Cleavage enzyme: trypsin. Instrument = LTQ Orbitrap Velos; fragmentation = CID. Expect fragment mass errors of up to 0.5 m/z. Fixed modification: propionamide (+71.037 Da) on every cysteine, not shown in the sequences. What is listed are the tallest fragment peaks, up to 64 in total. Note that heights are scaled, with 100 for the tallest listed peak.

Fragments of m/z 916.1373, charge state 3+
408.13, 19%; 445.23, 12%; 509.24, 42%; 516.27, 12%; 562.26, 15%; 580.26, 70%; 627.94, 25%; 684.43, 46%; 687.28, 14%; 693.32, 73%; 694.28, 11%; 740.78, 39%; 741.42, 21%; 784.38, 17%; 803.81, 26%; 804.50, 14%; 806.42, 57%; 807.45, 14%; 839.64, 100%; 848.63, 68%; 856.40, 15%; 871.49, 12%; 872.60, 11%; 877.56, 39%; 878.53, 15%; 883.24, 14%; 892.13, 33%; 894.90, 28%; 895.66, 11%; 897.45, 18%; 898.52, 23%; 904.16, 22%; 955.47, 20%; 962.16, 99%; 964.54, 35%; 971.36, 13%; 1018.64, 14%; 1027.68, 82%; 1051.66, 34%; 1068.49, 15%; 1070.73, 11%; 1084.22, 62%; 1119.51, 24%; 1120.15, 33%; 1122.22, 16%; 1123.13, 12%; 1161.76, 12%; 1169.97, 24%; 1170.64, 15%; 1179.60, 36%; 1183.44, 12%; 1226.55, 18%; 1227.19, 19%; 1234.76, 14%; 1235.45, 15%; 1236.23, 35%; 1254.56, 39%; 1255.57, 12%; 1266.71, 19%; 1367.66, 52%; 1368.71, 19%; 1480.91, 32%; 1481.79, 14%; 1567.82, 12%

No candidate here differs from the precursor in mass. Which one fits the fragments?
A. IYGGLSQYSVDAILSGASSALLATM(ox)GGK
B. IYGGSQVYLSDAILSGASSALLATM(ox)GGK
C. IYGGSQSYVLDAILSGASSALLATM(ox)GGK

The answer is IYGGSQSYVLDAILSGASSALLATM(ox)GGK, option C.

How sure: 0.99
Identified fragments:
408.13 y4+
509.24 y5+
580.26 y6+
806.42 y8+
877.56 y9+
964.54 y10+
1051.66 y11+
1179.60 y13+
1266.71 y14+
856.40 b8+
955.47 b9+
1068.49 b10+
1183.44 b11+
1254.56 b12+
627.94 b12++
1367.66 b13+
1480.91 b14+
740.78 b14++
1567.82 b15+
784.38 b15++
848.63 b17++
892.13 b18++
971.36 b20++
1084.22 b22++
1119.51 b23++
962.16 b20-H2O++
1234.76 b25-H2O++
562.26 y6-H2O+ or y12++
693.32 y7+ or b7+
839.64 b17-H2O++ or y18++
1018.64 b21-H2O++ or y21-H2O++
1027.68 y21++ or b21++
807.45 y8+ isotope
878.53 y9+ isotope
1255.57 b12+ isotope
1368.71 b13+ isotope
1481.79 b14+ isotope